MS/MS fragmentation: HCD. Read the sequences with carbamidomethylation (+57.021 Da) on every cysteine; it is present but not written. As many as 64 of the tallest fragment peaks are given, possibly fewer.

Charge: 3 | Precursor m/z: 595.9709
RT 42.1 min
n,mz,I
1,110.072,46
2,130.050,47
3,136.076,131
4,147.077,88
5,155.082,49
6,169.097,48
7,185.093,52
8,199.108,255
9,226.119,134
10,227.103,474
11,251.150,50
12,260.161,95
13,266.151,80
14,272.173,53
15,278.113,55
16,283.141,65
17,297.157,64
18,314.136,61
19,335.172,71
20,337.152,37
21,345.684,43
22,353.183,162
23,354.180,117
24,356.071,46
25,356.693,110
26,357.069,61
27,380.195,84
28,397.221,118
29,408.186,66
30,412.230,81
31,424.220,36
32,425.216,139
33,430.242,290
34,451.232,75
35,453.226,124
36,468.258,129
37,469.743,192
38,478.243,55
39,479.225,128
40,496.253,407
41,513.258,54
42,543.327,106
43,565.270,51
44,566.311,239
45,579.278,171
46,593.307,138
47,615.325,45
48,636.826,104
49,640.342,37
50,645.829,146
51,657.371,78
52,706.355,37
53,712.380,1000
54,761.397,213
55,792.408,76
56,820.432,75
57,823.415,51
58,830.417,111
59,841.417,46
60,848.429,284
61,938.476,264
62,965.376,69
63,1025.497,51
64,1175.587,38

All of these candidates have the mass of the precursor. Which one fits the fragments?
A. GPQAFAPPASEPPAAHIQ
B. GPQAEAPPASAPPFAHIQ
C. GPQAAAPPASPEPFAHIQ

Answer: C, GPQAAAPPASPEPFAHIQ. How many b and y ions does each candidate match? 7 for A, 10 for B and 20 for C.

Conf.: 99%
Fragment annotation: 712.38 = y6; 227.10 = int. PE; 496.25 = b6; 848.43 = b10; 938.48 = y8; 199.11 = int. PE-CO; 566.31 = int. PFAHI; 761.40 = b9; 469.74 = y8++; 579.28 = int. PPASPE; 353.18 = int. PPAS; 645.83 = y12++; 425.22 = b5; 593.31 = b7; 226.12 = y4-NH3++; 468.26 = y4; 479.23 = b6-NH3; 453.23 = int. PFAH; 397.22 = y3; 354.18 = b4; 830.42 = b10-H2O; 356.69 = y6++; 636.83 = y12-H2O++; 260.16 = y2; 147.08 = y1; 380.20 = y3-NH3; 266.15 = int. APP; 820.43 = a10; 451.23 = y4-NH3; 408.19 = b5-NH3; 283.14 = b3; 297.16 = int. PQA; 314.14 = int. SPE; 478.24 = b6-H2O; 513.26 = y9++; 185.09 = int. SP; 823.42 = y7-H2O; 251.15 = int. HI; 155.08 = b2; 169.10 = int. AP; 130.05 = y1-NH3; 841.42 = y7; 110.07 = imm H; 615.33 = y5; 1175.59 = y11-H2O; 337.15 = b4-NH3